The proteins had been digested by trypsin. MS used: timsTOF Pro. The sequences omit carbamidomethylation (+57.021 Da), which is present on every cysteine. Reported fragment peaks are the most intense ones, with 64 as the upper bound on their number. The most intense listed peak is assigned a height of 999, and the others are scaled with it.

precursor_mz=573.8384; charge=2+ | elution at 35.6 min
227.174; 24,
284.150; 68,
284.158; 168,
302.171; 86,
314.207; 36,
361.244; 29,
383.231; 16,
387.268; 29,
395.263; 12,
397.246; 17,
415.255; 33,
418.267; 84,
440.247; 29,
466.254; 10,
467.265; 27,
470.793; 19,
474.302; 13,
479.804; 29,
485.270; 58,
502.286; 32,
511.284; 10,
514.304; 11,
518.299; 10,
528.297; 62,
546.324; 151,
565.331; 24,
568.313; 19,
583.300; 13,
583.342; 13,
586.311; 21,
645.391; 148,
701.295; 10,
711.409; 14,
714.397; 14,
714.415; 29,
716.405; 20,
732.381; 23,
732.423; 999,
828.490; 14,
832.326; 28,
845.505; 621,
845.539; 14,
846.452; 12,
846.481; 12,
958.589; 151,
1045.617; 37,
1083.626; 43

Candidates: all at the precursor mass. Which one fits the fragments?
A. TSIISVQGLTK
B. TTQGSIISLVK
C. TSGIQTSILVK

A

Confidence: 99%
Peak annotations:
227.17,int. II
284.16,b3-H2O
302.17,b3
314.21,int. SII
361.24,y3
397.25,b4-H2O
415.26,b4
418.27,y4
470.79,y9-H2O^2+
479.80,y9^2+
502.29,b5
546.32,y5
565.33,prec-NH3^2+
583.34,b6-H2O
645.39,y6
711.41,b7-H2O
714.42,y7-H2O
732.42,y7
845.51,y8
958.59,y9
1045.62,y10